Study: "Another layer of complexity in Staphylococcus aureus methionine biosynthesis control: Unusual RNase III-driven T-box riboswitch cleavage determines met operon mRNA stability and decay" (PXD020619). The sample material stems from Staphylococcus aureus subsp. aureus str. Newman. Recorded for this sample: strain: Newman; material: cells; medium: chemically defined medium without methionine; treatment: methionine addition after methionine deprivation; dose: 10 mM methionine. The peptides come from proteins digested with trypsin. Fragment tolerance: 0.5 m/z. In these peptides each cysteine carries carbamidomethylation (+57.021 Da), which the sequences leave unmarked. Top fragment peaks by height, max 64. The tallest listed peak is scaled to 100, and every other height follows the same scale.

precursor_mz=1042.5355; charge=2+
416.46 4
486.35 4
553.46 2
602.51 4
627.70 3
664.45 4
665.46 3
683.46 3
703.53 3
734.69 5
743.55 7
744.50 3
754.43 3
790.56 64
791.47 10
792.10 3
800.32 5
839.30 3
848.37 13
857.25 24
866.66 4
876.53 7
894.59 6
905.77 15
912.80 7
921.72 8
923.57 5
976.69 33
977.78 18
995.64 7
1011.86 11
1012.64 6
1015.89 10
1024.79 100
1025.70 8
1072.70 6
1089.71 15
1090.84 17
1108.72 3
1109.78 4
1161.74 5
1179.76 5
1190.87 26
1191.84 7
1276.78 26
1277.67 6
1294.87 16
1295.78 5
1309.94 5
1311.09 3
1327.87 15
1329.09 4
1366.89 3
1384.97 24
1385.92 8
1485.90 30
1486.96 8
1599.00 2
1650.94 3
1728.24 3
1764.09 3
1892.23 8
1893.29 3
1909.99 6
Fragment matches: y3 at 416.46 | y5 at 602.51 | y6 at 703.53 | y7 at 790.56 | y8 at 905.77 | y9 at 976.69 | y10 at 1089.71 | y11 at 1190.87 | y12 at 1327.87 | y12++ at 664.45 | y13 at 1384.97 | y14 at 1485.90 | y14++ at 743.55 | y15 at 1599.00 | y15++ at 800.32 | y16++ at 857.25 | y17++ at 921.72 | b4 at 486.35 | b8 at 894.59 | b9 at 995.64 | b10 at 1108.72 | b11 at 1179.76 | b12 at 1294.87 | b18 at 1909.99 | y10-NH3 at 1072.70 | y12-H2O at 1309.94 | y13-H2O at 1366.89 | y16-H2O++ at 848.37 | b6-NH3 at 683.46 | b8-H2O at 876.53 | b10-H2O at 1090.84 | b11-H2O at 1161.74 | b12-H2O at 1276.78 | b16-H2O at 1650.94 | b17-H2O at 1764.09 | b18-H2O at 1892.23 | a8 at 866.66 | y7 M+1 at 791.47 | y9 M+1 at 977.78 | y11 M+1 at 1191.84 | b12 M+1 at 1295.78 | y12-H2O M+1 at 1311.09 | y13 M+1 at 1385.92 | y14 M+1 at 1486.96 | b18-H2O M+1 at 1893.29
First choice: ELENITGHTIADSTGEIKR
Reliability: 0.99
Modified residues: none; Chemical formula: C87H146N26O33; Theoretical neutral mass: 2083.0546 Da; Error: +0.9 ppm; Bonds covered: 15 of 18; Species: Staphylococcus aureus; Observed mass: 2083.056 Da